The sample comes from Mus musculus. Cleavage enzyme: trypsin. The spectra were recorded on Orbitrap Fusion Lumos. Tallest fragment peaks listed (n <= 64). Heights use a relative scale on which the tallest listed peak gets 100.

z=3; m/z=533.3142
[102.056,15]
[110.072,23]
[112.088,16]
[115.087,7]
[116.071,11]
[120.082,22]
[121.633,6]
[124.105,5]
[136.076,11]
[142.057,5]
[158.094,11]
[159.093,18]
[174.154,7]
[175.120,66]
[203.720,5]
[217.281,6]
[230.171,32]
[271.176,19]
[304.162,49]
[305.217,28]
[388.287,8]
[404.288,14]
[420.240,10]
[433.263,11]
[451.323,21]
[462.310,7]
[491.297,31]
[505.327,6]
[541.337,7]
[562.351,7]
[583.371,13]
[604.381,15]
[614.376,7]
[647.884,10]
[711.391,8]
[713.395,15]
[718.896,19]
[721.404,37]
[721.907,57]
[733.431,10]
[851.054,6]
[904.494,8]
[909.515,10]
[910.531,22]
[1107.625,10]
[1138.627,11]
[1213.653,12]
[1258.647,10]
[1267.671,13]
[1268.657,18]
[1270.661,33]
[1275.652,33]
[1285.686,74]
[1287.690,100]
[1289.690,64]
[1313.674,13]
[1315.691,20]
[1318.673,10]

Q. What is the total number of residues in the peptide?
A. It contains 7 residues.

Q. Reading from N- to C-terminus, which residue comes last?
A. That is arginine (R).

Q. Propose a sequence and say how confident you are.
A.
#1 [+304.2071]-WLEK[+304.2071]EER (prob. 0.99)

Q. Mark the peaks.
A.
102.056: imm(E)
112.088: imm(R-NH3)
158.094: y1-NH3
159.093: imm(W)
175.120: y1
304.162: y2
305.217: intact tag
433.263: y4²⁺
491.297: b1
583.371: b4²⁺
604.381: b2
647.884: b5²⁺
733.431: b3
1107.625: y6

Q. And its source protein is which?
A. Focal adhesion kinase 1 (Ptk2, P34152), residues 825 to 831.

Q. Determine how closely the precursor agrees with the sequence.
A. Calculation gives m/z 533.3113, hence an error of +5.4 ppm.